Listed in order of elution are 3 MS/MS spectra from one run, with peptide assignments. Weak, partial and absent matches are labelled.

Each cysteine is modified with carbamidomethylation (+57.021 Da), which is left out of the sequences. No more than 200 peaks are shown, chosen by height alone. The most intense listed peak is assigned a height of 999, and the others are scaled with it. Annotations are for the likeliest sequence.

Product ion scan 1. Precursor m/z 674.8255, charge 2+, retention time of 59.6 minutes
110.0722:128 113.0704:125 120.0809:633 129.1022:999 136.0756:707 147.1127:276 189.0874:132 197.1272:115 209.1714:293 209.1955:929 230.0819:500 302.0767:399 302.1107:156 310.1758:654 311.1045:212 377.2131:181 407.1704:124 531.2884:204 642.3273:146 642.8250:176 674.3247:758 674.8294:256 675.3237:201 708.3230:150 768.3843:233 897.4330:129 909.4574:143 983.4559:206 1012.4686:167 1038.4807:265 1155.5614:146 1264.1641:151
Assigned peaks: {"129.1022": "y1-H2O", "136.0756": "immonium Y", "147.1127": "y1", "310.1758": "y2", "642.3273": "parent-CH4SO^2", "642.8250": "parent-CH4SO^2 M+1", "674.3247": "parent^2", "674.8294": "parent^2 M+1", "909.4574": "y7", "1038.4807": "b8", "1155.5614": "y9-CH4SO"}
Candidate: KM(ox)YDLIEEYK picked at isotope +1 [60%]
Observed mass: 1347.636 Da (M+1 peak)

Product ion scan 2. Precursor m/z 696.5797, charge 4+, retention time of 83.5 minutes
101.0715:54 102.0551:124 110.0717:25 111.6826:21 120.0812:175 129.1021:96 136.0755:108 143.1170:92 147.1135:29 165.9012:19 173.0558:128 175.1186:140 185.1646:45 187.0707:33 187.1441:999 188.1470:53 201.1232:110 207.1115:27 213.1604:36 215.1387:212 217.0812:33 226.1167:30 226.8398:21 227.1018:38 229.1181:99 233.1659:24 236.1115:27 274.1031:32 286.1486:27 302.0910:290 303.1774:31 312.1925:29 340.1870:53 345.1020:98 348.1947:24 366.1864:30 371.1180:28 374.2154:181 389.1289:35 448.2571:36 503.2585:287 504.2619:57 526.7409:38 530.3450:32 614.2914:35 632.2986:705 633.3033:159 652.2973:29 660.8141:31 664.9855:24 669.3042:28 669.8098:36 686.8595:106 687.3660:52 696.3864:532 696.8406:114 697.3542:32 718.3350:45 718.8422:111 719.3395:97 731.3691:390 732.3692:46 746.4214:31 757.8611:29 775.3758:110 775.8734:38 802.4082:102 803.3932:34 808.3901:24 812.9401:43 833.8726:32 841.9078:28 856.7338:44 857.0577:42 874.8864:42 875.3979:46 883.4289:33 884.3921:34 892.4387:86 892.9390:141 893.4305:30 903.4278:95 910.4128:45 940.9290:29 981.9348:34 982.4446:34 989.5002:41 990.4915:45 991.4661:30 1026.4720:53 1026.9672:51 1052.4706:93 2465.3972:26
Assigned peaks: {"101.0715": "immonium Q", "102.0551": "immonium E", "110.0717": "immonium H", "120.0812": "immonium F", "175.1186": "y1", "187.1441": "a2", "188.1470": "a2 M+1", "201.1232": "int. ID-CO", "215.1387": "b2", "217.0812": "int. DT", "229.1181": "int. ID", "286.1486": "y2-NH3", "303.1774": "y2", "345.1020": "int. DND", "366.1864": "y6^2", "374.2154": "y3", "503.2585": "y4", "504.2619": "y4 M+1", "526.7409": "b9-NH3^2", "614.2914": "y5-H2O", "632.2986": "y5", "633.3033": "y5 M+1", "731.3691": "y6", "732.3692": "y6 M+1", "802.4082": "y7", "856.7338": "y22^3", "1026.4720": "b18^2", "1026.9672": "b18^2 M+1", "1052.4706": "b9-NH3"}
Candidate: TIDNDILHM(ox)DKTFGFDTAVEEAQR picked at isotope +1 [85%]
Chemical formula: C119H184N32O43S
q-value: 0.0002
Observed mass: 2782.290 Da (M+1 peak)

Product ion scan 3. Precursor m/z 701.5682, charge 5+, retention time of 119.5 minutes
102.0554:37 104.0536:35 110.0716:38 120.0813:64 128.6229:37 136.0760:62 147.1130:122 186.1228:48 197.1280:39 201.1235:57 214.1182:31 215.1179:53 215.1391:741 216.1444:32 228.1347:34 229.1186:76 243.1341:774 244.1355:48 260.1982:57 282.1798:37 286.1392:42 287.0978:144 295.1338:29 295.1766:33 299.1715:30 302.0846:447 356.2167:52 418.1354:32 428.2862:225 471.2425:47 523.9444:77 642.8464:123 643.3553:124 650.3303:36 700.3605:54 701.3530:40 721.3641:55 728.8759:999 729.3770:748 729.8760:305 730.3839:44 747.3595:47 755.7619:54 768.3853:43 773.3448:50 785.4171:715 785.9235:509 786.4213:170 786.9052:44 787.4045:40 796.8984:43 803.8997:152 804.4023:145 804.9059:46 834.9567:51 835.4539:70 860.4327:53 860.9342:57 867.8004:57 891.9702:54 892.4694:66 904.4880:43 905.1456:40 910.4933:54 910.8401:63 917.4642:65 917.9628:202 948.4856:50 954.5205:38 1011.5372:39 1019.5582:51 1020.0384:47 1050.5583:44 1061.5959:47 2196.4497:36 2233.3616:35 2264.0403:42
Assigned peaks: {"102.0554": "immonium E", "104.0536": "immonium M", "110.0716": "immonium H", "120.0813": "immonium F", "147.1130": "y1", "186.1228": "int. NV-CO", "201.1235": "int. ID-CO", "214.1182": "int. NV", "215.1391": "a2", "216.1444": "a2 M+1", "228.1347": "int. LN", "229.1186": "int. ID", "243.1341": "b2", "244.1355": "b2 M+1", "260.1982": "y2", "282.1798": "int. PAL", "286.1392": "int. IDG", "287.0978": "int. DGN", "299.1715": "int. ALN", "356.2167": "b3", "428.2862": "y4", "471.2425": "b4", "523.9444": "y14^3", "642.8464": "y11^2", "728.8759": "y13^2", "729.3770": "y13^2 M+1", "729.8760": "y13^2 M+2", "730.3839": "y13^2 M+3", "768.3853": "b14^2", "773.3448": "b7", "785.4171": "y14^2", "785.9235": "y14^2 M+1", "786.4213": "y14^2 M+2", "803.8997": "b15^2", "804.4023": "b15^2 M+1", "804.9059": "b15^2 M+2", "834.9567": "y15^2", "835.4539": "y15^2 M+1", "860.4327": "b16^2", "860.9342": "b16^2 M+1", "891.9702": "y16^2", "892.4694": "y16^2 M+1", "910.4933": "y25^3", "917.4642": "b17^2", "917.9628": "b17^2 M+1", "1019.5582": "y19^2"}
Candidate: LEIDGNMLQEAHIAALNVLGDSHDLEKFPALK picked at isotope +2 [90%]
Chemical formula: C155H249N41O49S
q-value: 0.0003
Observed mass: 3502.805 Da (M+2 peak)

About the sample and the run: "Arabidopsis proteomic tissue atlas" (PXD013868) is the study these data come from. Taxon: Arabidopsis thaliana. Experimental condition: strain: Columbia-0; genotype: wild type. Digestion was done with trypsin. Run on Q Exactive HF, fragmented with HCD.